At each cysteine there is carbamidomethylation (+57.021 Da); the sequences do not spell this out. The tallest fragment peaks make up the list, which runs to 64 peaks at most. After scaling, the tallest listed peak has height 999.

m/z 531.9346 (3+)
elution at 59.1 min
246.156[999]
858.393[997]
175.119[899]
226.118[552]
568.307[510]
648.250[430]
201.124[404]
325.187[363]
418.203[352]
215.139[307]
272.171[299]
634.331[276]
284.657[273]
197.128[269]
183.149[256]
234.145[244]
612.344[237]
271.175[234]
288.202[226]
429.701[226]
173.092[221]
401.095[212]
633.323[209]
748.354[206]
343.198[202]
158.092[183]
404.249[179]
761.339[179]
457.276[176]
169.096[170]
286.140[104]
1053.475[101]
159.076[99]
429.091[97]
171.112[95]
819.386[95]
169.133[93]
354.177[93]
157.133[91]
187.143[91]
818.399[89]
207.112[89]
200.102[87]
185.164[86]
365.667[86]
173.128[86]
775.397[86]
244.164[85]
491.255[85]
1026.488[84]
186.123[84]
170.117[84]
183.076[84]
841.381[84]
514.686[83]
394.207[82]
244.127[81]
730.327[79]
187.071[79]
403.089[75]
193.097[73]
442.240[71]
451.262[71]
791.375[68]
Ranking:
1. LTQPQPAPLDDGDAR - 99%
Chemical formula: C67H108N20O25
Calculated mass: 1592.7794 Da
Mass error: +1.6 ppm
Share of listed intensity explained: 54%
Backbone bonds with an ion: 9 of 14
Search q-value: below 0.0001
Protein: Co-chaperone DjlA N-terminal domain-containing protein (SPO1309, Q5LTV3)
Protein positions: 9-23
Measured neutral mass: 1592.782 Da
Residues whose order the peaks leave open: L1-T2, P4-Q5, P6-A7, G12-D13
Peaks accounted for:
175.12	y(1)
246.16	y(2)
418.20	y(4)
648.25	y(6)
761.34	y(7)
858.39	y(8)
429.70	y(8)^2+
1026.49	y(10)
215.14	b(2)
343.20	b(3)
568.31	b(5)
158.09	y(1)-NH3
197.13	b(2)-H2O
325.19	b(3)-H2O
187.14	a(2)
159.08	internal DA-CO
169.10	internal PA
187.07	internal DA
226.12	internal QP
354.18	internal QPQ
394.21	internal PQPA

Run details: The study covers Alteromonas macleodii and Ruegeria pomeroyi DSS-3. Recorded for this sample: strain: DSS-3; material: cells; medium: acetate. The protease here was trypsin. Instrument used: Orbitrap Fusion.